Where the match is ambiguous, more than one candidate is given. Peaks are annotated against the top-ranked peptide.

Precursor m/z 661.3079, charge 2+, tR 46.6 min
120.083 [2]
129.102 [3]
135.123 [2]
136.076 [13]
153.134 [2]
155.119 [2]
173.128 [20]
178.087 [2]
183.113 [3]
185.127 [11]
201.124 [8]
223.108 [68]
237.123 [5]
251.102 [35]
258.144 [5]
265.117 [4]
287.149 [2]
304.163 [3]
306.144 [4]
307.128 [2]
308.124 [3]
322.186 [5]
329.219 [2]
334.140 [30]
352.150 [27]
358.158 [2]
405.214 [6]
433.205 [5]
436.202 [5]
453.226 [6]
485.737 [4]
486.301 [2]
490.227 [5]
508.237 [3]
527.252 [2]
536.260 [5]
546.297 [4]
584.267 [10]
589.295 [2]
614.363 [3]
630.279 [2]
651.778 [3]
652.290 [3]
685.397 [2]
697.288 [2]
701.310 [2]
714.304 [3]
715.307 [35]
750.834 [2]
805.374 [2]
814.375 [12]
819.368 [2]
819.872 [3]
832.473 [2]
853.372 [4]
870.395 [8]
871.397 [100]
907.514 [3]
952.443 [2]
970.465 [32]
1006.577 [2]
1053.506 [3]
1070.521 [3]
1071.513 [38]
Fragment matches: 136.076 Imm-Y, 173.128 int. TV-CO, 183.113 int. TV-H2O, 185.127 y(1), 201.124 int. TV, 223.108 a(2), 237.123 int. YT-CO, 251.102 b(2), 258.144 int. TVG, 265.117 int. YT, 322.186 y(2), 334.140 b(3)-H2O, 352.150 b(3), 358.158 y(5)^2+, 433.205 b(4)-H2O, 436.202 y(7)^2+, 453.226 y(3), 485.737 y(8)^2+, 490.227 b(5)-H2O, 508.237 b(5), 527.252 y(9)-H2O^2+, 536.260 y(9)^2+, 584.267 y(4), 589.295 b(6)-H2O, 715.307 y(5), 814.375 y(6), 871.397 y(7), 970.465 y(8), 1053.506 y(9)-H2O, 1071.513 y(9)
Peptide candidates:
1. SYTVGVMMMHR[Label:13C(6)15N(4)], 99%
Monoisotopic mass: 1320.6016 Da
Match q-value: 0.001
Organism: Homo sapiens
Order taken from the database: S1-Y2

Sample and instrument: Origin (species): Homo sapiens. Sample conditions: material: kidney cells; treatment: proteasome inhibitor MG132; dose: 1 mM; time: 16 hours; medium: SILAC DMEM with 10% dialyzed fetal bovine serum; extract: K-ε-GG ubiquitin remnant peptide enrichment; method: SILAC (heavy Arg10/Lys6 vs light), Orbitrap Elite; silac mix: ASB11 overexpression (heavy) vs empty vector (light). The digestion used trypsin. Dissociation method: HCD.